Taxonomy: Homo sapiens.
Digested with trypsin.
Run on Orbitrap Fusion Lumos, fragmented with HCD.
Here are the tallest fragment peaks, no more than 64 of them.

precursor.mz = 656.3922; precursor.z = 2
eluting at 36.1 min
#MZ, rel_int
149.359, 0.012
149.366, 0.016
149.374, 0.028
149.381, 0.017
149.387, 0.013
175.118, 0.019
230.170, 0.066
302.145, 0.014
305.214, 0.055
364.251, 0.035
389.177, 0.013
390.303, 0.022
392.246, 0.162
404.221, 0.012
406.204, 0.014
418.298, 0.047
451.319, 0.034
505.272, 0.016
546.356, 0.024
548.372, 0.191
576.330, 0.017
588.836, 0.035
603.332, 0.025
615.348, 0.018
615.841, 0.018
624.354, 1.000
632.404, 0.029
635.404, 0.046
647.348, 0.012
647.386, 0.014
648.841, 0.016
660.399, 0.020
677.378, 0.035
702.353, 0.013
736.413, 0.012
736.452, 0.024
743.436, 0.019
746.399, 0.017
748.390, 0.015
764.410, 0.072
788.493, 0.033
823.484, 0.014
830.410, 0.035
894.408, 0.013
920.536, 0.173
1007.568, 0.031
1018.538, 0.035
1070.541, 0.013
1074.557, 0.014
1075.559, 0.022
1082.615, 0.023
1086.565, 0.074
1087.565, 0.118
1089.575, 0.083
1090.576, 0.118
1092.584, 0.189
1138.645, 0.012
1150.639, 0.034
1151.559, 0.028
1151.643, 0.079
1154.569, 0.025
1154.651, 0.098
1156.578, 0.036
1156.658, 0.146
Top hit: [TMTpro]-SPSTSPK[TMTpro] - near certain, 99%
Calculated monoisotopic mass: 1310.7691 Da | Mass error: +0.6 ppm | Intensity explained: 24% | Bonds covered: 6 of 6 | Species: Homo sapiens | Stretches of unproven order: none
Ions assigned:
548.372	y2
920.536	y6
392.246	b1
764.410	b5
305.214	tag ion
635.404	y3
677.378	b4
364.251	a1
451.319	y1
736.452	y4
576.330	b3
746.399	b5-18
647.386	parent-18(2+)
823.484	y5
736.413	a5
Likely co-fragmented peptide: [TMTpro]-IQNM[Oxidation]VSSGR (2+), giving y1 175.118, y4 406.204, y5 505.272, b2 546.356, b3 660.399, y8 894.408